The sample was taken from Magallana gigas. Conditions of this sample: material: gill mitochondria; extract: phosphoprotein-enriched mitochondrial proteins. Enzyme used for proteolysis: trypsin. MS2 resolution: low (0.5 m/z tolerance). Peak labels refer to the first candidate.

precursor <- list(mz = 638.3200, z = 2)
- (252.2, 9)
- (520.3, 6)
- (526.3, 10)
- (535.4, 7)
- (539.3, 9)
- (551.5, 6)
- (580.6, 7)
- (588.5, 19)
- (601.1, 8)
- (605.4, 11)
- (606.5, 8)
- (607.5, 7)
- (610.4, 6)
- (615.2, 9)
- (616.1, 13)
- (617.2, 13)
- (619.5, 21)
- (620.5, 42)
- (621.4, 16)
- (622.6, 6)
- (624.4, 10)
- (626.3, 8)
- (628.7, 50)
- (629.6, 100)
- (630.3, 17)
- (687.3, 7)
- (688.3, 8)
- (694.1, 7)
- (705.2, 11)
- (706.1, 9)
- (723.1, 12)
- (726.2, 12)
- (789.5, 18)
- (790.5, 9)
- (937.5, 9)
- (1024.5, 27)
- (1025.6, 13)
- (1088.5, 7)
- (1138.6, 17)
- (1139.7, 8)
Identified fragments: y5 = 539.3, y9 = 937.5, y10 +S = 1024.5, y11 +N = 1138.6, b2 +HN = 252.2, b6 = 624.4, precursor-H2O^2+ = 629.6, y10 M+1 = 1025.6, y11 M+1 = 1139.7
Proposed sequence: HNSGEVISTGFK (prob. 0.90)
Modified residues: none
Chemical formula: C55H86N16O19
Monoisotopic mass: 1274.6255 Da
Share of listed intensity explained: 34%
Bond coverage: 5 of 11
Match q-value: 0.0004
Precursor neutral mass: 1274.625 Da
Stretches of unproven order: G4-V6, S8-K12